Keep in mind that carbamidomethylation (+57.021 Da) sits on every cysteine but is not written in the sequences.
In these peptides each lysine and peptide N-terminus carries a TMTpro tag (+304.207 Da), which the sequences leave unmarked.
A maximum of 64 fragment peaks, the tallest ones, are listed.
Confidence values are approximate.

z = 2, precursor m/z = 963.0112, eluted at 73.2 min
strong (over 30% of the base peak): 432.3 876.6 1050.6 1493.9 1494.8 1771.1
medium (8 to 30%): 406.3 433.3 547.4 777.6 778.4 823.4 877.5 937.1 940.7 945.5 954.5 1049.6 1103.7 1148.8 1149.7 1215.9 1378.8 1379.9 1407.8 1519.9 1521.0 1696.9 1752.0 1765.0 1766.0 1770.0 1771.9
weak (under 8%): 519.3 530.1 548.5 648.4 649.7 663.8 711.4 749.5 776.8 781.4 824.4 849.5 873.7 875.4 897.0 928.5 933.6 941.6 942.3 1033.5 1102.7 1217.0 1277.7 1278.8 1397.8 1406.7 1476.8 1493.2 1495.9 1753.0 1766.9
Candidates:
- TLEEVPELYDSAVR - 99%
PTMs: only the fixed ones | Monoisotopic mass: 1924.0114 Da | Precursor mass error: -1.9 ppm | Backbone bonds with an ion: 9 of 13 | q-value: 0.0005
Labelled peaks:
ion	m/z
y(4)	432.3
y(5)	547.4
y(7)	823.4
y(9)	1049.6
y(10)	1148.8
y(11)	1277.7
y(12)	1406.7
y(13)	1519.9
b(1)	406.3
b(2)	519.3
b(3)	648.4
b(4)	777.6
b(5)	876.6
b(7)	1102.7
b(8)	1215.9
b(9)	1378.8
b(10)	1493.9
b(10)-NH3	1476.8
a(4)	749.5
y(4)+i	433.3
y(5)+i	548.5
b(4)+i	778.4
y(7)+i	824.4
b(5)+i	877.5
b(8)+i	1217.0
y(11)+i	1278.8

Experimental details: Source organism: Streptomyces venezuelae. Recorded for this sample: strain: NRRL B-65442; material: mycelium from agar colonies; time: 5 days; mixed channels: wild type and mtrA deletion, each on MYM agar and R2YE agar; genome: NZ_CP018074.1. Peptides were generated by digestion with trypsin. Spectra were recorded on Orbitrap Eclipse using CID fragmentation. MS2 resolution: low (0.5 m/z tolerance).